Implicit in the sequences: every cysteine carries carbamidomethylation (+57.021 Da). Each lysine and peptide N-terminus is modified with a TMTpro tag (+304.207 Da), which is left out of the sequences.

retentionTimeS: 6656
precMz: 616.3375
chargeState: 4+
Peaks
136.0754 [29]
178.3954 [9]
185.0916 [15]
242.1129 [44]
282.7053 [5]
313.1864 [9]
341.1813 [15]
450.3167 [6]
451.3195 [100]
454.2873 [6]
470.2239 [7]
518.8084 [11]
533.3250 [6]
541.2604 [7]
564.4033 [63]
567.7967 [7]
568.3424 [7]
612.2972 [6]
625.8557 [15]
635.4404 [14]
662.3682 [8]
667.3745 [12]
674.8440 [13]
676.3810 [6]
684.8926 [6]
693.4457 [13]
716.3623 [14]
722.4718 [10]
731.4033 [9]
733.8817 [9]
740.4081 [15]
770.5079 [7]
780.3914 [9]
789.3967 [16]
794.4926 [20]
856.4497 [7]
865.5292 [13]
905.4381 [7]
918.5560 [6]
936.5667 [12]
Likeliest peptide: GIS(+79.97)LLHEVDTQYSALK, 0.99
Modifications: phosphorylation on S3
Theoretical neutral mass: 2461.3115 Da
Error: +3.8 ppm
Protein: Cerebellar degeneration-related protein 2 (CDR2, Q01850)
Protein positions: 342-357
Fragment ions:
136.0754,imm Y
282.7053,y(2) 2+
451.3195,y(1)
454.2873,b(6)-H3PO4 2+
518.8084,b(7)-H3PO4 2+
564.4033,y(2)
567.7967,b(7) 2+
568.3424,b(8)-H3PO4 2+
625.8557,b(9)-H3PO4 2+
635.4404,y(3)
674.8440,b(9) 2+
676.3810,b(10)-H3PO4 2+
716.3623,b(10)-H2O 2+
722.4718,y(4)
740.4081,b(11)-H3PO4 2+
770.5079,b(5)-H3PO4
780.3914,b(11)-H2O 2+
789.3967,b(11) 2+
905.4381,b(13)-H2O 2+

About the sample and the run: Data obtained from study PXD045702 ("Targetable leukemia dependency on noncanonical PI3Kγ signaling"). The specimen is from Homo sapiens. Sample conditions: extract: phosphopeptide enrichment (Fe-NTA). Proteins were digested with trypsin. Instrument = Orbitrap Fusion Lumos; fragmentation = HCD.